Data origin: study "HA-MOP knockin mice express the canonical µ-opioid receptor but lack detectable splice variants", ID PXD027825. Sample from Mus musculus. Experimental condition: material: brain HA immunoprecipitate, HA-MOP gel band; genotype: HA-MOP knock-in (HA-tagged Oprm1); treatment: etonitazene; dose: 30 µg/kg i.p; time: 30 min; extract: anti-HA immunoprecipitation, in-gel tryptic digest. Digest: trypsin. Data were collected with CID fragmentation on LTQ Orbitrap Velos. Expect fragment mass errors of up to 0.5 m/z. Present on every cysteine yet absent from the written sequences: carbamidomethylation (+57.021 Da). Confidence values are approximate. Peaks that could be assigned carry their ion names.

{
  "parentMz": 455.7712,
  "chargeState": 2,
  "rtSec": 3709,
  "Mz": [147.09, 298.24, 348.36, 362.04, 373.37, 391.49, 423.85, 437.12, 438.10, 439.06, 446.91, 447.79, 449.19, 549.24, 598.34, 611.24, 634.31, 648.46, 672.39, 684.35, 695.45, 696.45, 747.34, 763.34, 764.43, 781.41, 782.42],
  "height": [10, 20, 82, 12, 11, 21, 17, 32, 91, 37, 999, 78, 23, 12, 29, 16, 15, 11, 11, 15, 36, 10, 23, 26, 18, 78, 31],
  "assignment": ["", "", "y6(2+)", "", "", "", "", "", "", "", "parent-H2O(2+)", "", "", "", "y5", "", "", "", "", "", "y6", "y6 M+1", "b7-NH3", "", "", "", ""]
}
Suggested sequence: QSPPQLIK (0.98)
PTMs: none | Elemental formula: C41H71N11O12 | Calculated mass: 909.5284 Da | Matched intensity: 67% | Bonds covered: 2 of 7 | Protein's organism: Mus musculus